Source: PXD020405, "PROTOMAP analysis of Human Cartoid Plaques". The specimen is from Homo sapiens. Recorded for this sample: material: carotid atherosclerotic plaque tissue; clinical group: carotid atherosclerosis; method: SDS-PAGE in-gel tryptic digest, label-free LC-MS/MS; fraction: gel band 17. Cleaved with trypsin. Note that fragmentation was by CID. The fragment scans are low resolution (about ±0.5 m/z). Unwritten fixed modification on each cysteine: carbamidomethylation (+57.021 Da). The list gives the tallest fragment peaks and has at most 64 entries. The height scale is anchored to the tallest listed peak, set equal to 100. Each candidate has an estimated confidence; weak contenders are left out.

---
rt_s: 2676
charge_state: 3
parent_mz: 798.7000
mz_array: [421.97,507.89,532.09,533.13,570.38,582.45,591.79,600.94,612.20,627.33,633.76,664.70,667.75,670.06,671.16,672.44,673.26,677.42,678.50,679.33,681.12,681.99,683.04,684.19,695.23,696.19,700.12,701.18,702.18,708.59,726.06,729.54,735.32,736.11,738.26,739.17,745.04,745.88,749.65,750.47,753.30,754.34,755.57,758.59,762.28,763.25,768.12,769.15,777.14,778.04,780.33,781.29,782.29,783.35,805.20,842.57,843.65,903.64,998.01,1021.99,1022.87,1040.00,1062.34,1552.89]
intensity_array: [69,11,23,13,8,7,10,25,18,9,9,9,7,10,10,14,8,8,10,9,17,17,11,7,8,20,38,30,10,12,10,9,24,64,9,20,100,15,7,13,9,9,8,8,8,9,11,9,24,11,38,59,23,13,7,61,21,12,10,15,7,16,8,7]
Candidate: none found
Precursor neutral mass: 2393.078 Da